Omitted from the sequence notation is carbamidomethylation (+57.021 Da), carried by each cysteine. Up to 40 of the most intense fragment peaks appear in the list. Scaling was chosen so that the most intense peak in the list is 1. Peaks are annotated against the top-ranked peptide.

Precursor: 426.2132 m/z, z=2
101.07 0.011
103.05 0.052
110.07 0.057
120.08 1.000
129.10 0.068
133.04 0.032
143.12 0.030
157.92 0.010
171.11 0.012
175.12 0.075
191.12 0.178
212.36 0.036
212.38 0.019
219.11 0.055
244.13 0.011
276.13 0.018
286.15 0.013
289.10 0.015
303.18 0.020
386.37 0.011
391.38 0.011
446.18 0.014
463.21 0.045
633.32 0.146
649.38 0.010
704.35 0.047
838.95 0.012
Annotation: Imm-F (120.08), a_2 (191.12), y_5 (633.32), y_1 (175.12), b_2 (219.11), y_6 (704.35), y_3 (463.21), Imm-C(cam) (133.04), internal GL-CO (143.12), y_2 (303.18), b_3 (276.13), internal CQ (289.10), y_3-NH3 (446.18), y_2-NH3 (286.15), internal GL (171.11), Imm-Q (101.07)
Match: FAGLCQR
Probability correct: 99%
Calculated mass: 850.4120 Da
Precursor error: -0.1 ppm
Explained intensity: 85%
Bond coverage: 6 of 6
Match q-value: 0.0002
Source protein: Hemerythrin domain-containing protein (PHG233, Q7WXA4)
Position in protein: 28-34
Taxon: Cupriavidus necator
Precursor neutral mass: 850.412 Da

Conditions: Sample organism: Cupriavidus necator H16. Conditions of this sample: strain: Re2058/pCB113 (derived from H16); material: promoter pull-down eluate from crude protein extract; medium: mineral salts medium with canola oil and urea; treatment: promoter DNA pull-down. The sample was digested using trypsin. Run on Q Exactive HF. Peaks come from MaxQuant's processed lists, in which most multiply charged fragments are given as 1+.